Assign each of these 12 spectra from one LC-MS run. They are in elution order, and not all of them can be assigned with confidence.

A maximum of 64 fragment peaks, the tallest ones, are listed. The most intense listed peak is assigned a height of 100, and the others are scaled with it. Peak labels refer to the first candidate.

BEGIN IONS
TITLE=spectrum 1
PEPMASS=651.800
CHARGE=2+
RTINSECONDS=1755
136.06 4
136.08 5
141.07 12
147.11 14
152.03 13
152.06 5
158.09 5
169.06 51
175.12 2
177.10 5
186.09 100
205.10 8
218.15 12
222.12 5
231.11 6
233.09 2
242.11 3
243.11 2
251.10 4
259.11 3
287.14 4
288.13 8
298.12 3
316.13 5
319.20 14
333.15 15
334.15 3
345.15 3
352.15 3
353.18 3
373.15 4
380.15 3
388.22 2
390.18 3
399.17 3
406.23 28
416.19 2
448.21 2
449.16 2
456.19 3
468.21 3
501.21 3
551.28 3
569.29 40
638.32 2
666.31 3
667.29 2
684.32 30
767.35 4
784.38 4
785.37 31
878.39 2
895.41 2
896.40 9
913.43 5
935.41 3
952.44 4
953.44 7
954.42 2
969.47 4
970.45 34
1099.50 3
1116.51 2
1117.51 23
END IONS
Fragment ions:
147.11  y1 +K
218.15  y2 +A
319.20  y3 +T
406.23  y4 +S
569.29  y5 +Y
684.32  y6 +N(deam)
785.37  y7 +T
913.43  y8 +Q
970.45  y9 +G
1117.51  y10 +F
186.09  b2 +GQ
333.15  b3 +F
390.18  b4 +G
388.22  y4-H2O
551.28  y5-H2O
666.31  y6-H2O
667.29  y6-NH3
767.35  y7-H2O
895.41  y8-H2O
896.40  y8-NH3
448.21  y8-H2O^2
952.44  y9-H2O
1099.50  y10-H2O
169.06  b2-NH3
316.13  b3-NH3
373.15  b4-NH3
501.21  b5-NH3
158.09  a2
177.10  int(FG-CO)
205.10  int(FG)
233.09  int(YS-H2O)
251.10  int(YS)
287.14  int(GQT)
352.15  int(YST)
380.15  int(TN(deam)Y)
136.08  imm. Y
Call: GQFGQTN(deam)YSTAK
Estimated confidence: very high
Molecular formula: C56H83N15O21 | Monoisotopic mass: 1301.5888 Da | Explained intensity: 81% | Precursor neutral mass: 1301.585 Da

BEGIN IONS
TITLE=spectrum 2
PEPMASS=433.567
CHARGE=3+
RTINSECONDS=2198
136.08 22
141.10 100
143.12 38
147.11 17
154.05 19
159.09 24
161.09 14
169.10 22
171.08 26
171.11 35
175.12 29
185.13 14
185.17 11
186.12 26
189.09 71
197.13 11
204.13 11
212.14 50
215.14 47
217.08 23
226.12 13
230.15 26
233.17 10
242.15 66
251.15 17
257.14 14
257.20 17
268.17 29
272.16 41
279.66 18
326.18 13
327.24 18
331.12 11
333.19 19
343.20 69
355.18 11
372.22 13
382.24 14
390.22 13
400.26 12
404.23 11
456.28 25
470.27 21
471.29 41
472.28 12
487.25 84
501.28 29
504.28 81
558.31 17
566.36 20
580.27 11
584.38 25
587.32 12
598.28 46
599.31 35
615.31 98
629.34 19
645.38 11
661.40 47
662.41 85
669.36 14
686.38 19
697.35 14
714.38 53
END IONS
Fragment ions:
147.11  y1 +K
333.19  y2 +W
404.23  y3 +A
501.28  y4 +P
251.15  y4^2
629.34  y6 +GA
470.27  b4
226.12  b2-NH3
159.09  imm. W
Call: K(cam)GLNEAGAPAWK
Estimated confidence: very low
Precursor neutral mass: 1297.679 Da

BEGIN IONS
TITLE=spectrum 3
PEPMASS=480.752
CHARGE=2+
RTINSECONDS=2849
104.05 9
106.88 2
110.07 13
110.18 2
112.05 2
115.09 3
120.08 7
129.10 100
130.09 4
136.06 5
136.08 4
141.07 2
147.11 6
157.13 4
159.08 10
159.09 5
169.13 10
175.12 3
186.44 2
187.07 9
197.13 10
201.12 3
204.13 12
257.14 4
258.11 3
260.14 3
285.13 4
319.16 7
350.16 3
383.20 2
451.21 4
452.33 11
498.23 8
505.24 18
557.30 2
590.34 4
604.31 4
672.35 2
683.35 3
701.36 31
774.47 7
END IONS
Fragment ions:
147.11  y1 +K
204.13  y2 +G
319.16  y3 +D
505.24  y4 +W
604.31  y5 +V
701.36  y6 +P
260.14  b2 +MK
129.10  y1-H2O
130.09  y1-NH3
683.35  y6-H2O
498.23  int(PVWD)
104.05  imm. M
159.09  imm. W
Call: MKPVWDGK
Estimated confidence: very high
Molecular formula: C44H69N11O11S | Monoisotopic mass: 959.4899 Da | Explained intensity: 61% | Precursor neutral mass: 959.489 Da | Specificity: one end was not made by the enzyme

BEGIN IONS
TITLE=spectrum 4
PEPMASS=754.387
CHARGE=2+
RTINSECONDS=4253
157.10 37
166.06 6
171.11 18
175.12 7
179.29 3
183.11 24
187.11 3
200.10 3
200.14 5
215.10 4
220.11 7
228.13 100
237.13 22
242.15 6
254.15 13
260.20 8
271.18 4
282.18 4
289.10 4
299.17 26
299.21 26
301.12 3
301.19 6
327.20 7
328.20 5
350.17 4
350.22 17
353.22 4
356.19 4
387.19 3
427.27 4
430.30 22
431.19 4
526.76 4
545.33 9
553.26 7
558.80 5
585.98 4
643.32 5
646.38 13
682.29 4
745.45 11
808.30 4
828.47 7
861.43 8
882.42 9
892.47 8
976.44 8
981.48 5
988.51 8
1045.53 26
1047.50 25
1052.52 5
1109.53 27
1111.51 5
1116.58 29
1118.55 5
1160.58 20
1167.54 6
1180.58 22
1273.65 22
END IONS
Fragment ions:
260.20  y2 +IK
430.30  y4 +GL
545.33  y5 +D
646.38  y6 +T
745.45  y7 +V
892.47  y8 +M(ox)
1052.52  y9 +C(cam)
526.76  y9^2
1109.53  y10 +G
1180.58  y11 +A
157.10  b2 +VG
228.13  b3 +A
327.20  b4 +V
988.51  y9-CH4SO
1045.53  y10-CH4SO
200.14  a3
299.21  a4
242.15  int(AVA)
289.10  int(AGC(cam))
299.17  int(GAVA)
Call: VGAVAGC(cam)M(ox)VTDGLIK selected as M+1
Estimated confidence: very high
Molecular formula: C63H111N17O21S2 | Monoisotopic mass: 1505.7582 Da | Explained intensity: 52% | Precursor neutral mass: 1506.759 Da (M+1 peak)

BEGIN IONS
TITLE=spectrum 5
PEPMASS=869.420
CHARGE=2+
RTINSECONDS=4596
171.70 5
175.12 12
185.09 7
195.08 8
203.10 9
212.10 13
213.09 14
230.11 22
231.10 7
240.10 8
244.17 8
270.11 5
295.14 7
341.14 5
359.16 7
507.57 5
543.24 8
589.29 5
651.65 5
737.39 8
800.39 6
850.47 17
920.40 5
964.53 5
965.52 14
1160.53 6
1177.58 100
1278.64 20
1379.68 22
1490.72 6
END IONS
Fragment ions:
175.12  y1 +R
737.39  y6
850.47  y7 +L
965.52  y8 +D
1177.58  y10 +PD
589.29  y10^2
1278.64  y11 +T
1379.68  y12 +T
230.11  b2 +TQ
359.16  b3 +Q(deam)
1490.72  y13-H2O
212.10  b2-H2O
213.09  b2-NH3
341.14  b3-H2O
543.24  b5-H2O
185.09  int(TT-H2O)
203.10  int(TT)
231.10  int(Q(deam)T)
Call: TQQ(deam)TTPDDLSQSFIR
Estimated confidence: high
Molecular formula: C73H116N20O29 | Monoisotopic mass: 1736.8217 Da | Explained intensity: 80% | Precursor neutral mass: 1736.825 Da

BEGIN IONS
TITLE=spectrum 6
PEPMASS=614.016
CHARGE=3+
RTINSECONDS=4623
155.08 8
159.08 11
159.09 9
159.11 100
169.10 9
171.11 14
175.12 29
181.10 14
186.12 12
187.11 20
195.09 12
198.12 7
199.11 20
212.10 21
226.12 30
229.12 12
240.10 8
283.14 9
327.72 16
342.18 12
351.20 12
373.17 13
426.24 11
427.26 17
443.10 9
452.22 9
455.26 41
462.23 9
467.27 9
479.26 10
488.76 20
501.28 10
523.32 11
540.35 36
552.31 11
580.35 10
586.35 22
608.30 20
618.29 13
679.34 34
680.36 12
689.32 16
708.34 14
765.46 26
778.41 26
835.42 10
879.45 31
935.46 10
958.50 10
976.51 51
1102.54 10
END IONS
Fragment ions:
351.20  y3 +GFK
479.26  y4 +Q
608.30  y5 +E
679.34  y6 +A
778.41  y7 +V
879.45  y8 +T
976.51  y9 +P
488.76  y9^2
171.11  b1 +(cam)-I
427.26  b3 +KQ
540.35  b4 +L
765.46  b6 +PQ
462.23  y4-NH3
958.50  y9-H2O
523.32  b4-NH3
426.24  int(QVPT)
Call: (cam)-IKQLPQVPTVAEQGFK
Estimated confidence: moderate
Other contenders: IK(cam)QLPQVPTVAEQGFK [very low]
Precursor neutral mass: 1839.026 Da

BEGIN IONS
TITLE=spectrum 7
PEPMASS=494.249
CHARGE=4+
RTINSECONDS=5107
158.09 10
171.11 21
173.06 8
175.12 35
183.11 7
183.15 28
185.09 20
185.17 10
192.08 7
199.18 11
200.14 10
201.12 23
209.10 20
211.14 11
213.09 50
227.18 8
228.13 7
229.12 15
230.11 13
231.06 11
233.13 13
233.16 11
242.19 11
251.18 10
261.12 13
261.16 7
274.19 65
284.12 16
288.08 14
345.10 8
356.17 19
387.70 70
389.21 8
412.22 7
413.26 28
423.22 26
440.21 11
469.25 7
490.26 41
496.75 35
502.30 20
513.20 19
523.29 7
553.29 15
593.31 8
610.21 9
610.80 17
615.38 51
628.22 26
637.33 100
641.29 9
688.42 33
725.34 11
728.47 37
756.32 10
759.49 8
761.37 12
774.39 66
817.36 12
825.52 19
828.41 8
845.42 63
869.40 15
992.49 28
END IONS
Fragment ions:
175.12  y1 +R
274.19  y2 +V
490.26  y4 +SE
637.33  y5 +F
774.39  y6 +H
387.70  y6^2
845.42  y7 +A
423.22  y7^2
992.49  y8 +F
496.75  y8^2
553.29  y9^2 +L
610.80  y10^2 +D
725.34  y13^2 +GGD
242.19  b2 +IK
869.40  b9
158.09  y1-NH3
173.06  int(GD)
185.09  int(PD-CO)
201.12  int(DL-CO)
209.10  int(AH)
213.09  int(PD)
229.12  int(DL)
231.06  int(DD)
233.16  int(LF-CO)
261.16  int(LF)
284.12  int(PDA)
288.08  int(GDD)
345.10  int(GGDD)
356.17  int(FAH)
513.20  int(PDAGGD)
Call: IKPDAGGDDLFAHFSEVR
Estimated confidence: very high
Molecular formula: C88H132N24O28 | Monoisotopic mass: 1972.9643 Da | Explained intensity: 63% | Precursor neutral mass: 1972.967 Da | Specificity: one end was not made by the enzyme

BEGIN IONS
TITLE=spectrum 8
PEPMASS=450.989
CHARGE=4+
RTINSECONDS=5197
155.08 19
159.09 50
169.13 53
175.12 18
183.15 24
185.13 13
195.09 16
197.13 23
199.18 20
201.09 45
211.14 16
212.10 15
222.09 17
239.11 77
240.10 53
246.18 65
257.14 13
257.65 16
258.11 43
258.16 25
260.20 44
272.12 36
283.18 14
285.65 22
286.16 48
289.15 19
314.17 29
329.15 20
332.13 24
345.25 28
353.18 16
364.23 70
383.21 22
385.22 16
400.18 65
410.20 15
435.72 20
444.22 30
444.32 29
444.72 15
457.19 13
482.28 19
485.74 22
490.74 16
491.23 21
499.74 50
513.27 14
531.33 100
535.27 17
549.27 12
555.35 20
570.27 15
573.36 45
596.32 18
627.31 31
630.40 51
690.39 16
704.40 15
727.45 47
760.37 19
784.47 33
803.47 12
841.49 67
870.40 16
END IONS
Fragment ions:
260.20  y2 +LK
444.32  y4 +AL
573.36  y5 +E
704.40  y6 +M
803.47  y7 +V
239.11  b2 +TH
457.19  b4 +SM
570.27  b5 +L
870.40  b7 +K(cam)D
435.72  b7^2
499.74  b8^2 +Q
549.27  b9^2 +V
410.20  b10^3 +M
555.35  y5-H2O
490.74  b8-H2O^2
491.23  b8-NH3^2
314.17  int(EAL)
332.13  int(MEA)
Call: THSMLK(cam)DQVMEALLK
Estimated confidence: moderate
Precursor neutral mass: 1799.927 Da

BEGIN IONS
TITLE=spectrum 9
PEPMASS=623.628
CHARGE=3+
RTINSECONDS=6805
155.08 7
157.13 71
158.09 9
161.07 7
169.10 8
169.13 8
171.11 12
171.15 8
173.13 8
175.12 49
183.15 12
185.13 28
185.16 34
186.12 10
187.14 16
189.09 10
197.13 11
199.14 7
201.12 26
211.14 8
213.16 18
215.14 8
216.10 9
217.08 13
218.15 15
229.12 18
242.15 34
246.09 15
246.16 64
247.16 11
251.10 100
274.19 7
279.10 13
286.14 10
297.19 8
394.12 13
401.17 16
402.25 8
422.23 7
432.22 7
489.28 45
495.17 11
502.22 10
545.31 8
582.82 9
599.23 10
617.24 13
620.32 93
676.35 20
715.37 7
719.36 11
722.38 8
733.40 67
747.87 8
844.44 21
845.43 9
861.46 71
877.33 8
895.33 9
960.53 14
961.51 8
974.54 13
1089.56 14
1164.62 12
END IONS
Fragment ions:
175.12  y1 +R
274.19  y2 +V
402.25  y3 +Q
489.28  y4 +S
620.32  y5 +M
733.40  y6 +I
861.46  y7 +Q
974.54  y8 +I
1089.56  y9 +D
279.10  b2 +DY
394.12  b3 +D
495.17  b4 +T
895.33  b8
158.09  y1-NH3
844.44  y7-NH3
422.23  y7-H2O^2
877.33  b8-H2O
251.10  a2
171.11  int(GL)
189.09  int(DT-CO)
201.12  int(LD-CO)
216.10  int(SQ)
217.08  int(DT)
229.12  int(LD)
242.15  int(IQ)
286.14  int(N(deam)GL)
401.17  int(N(deam)GLD)
Call: DYDTN(deam)GLDIQIMSQVR
Estimated confidence: high
Molecular formula: C78H125N21O30S | Monoisotopic mass: 1867.8622 Da | Explained intensity: 57% | Precursor neutral mass: 1867.862 Da

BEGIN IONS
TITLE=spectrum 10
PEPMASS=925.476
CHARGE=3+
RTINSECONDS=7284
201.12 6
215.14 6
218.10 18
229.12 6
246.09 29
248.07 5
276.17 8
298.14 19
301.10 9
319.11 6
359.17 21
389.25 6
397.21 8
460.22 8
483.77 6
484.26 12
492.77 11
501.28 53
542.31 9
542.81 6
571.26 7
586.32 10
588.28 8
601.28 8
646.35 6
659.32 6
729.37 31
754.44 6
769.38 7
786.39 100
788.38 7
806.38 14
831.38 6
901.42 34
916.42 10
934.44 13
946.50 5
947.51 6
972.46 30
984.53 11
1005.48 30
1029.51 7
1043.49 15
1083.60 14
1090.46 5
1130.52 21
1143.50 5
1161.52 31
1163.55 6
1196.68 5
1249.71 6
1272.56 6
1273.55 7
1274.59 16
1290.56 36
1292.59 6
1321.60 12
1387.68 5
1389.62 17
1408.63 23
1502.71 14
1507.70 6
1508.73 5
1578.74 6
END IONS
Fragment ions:
389.25  y3 +TLR
646.35  y5 +QE
806.38  y6 +C(cam)
934.44  y7 +Q
1005.48  y8 +A
1321.60  y11 +C(cam)GV
1408.63  y12 +S
1507.70  y13 +V
1578.74  y14 +A
754.44  b7
984.53  b9 +TE
492.77  b9^2
1083.60  b10 +V
542.31  b10^2
1196.68  b11 +I
483.77  b9-H2O^2
484.26  b9-NH3^2
1249.71  b12-H2O
Call: LK(cam)EAGVVTEVIAVSC(cam)GVAQC(cam)QETLR
Estimated confidence: low
Other contenders: (cam)-LKEAGVVTEVIAVSC(cam)GVAQC(cam)QETLR [very low]
Precursor neutral mass: 2773.406 Da

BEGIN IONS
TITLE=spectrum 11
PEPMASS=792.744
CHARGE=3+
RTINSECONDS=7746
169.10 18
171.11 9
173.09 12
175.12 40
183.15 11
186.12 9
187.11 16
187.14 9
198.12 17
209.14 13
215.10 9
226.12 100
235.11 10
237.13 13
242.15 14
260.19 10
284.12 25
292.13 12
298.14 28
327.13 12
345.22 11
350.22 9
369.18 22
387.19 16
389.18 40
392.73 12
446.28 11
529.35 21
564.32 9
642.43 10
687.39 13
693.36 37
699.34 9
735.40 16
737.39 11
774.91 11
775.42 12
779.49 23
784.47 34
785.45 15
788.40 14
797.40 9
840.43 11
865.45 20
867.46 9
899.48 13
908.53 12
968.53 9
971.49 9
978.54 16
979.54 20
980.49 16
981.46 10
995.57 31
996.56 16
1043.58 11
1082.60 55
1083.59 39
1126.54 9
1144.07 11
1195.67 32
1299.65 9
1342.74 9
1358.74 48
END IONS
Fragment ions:
260.19  y2 +LK
446.28  y3 +W
737.39  y5 +YQ
865.45  y6 +Q
978.54  y7 +L
237.13  b2 +HV
350.22  b3 +L
564.32  b5 +VD
693.36  b6 +E
840.43  b7 +F
699.34  b12^2
209.14  a2
979.54  y7 13C
Call: HVLVDEFQDTNVLQYQWLK selected as M+1
Estimated confidence: high
Molecular formula: C110H163N27O32 | Monoisotopic mass: 2374.1957 Da | Explained intensity: 16% | Precursor neutral mass: 2375.210 Da (M+1 peak)

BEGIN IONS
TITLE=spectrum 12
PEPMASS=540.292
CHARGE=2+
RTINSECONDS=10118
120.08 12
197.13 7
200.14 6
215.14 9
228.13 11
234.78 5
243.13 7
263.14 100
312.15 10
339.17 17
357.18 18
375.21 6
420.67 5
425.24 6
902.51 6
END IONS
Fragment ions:
263.14  y2 +PF
243.13  b2 +EL
357.18  b3 +N
339.17  b3-H2O
215.14  a2
200.14  int(LN-CO)
228.13  int(LN)
120.08  imm. F
Call: ELNLFSLPF
Estimated confidence: moderate
Precursor neutral mass: 1078.569 Da

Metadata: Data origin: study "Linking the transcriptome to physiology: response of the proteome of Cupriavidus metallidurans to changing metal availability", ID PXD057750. Species sampled: Cupriavidus metallidurans CH34. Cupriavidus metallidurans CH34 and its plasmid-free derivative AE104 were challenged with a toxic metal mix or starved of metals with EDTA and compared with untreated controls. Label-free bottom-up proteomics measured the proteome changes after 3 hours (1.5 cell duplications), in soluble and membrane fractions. Sample details: medium: Tris-buffered mineral salt medium with sodium gluconate. Proteins were cut into peptides with trypsin. Tandem mass spectra were obtained on Orbitrap Exploris 480 by means of HCD fragmentation.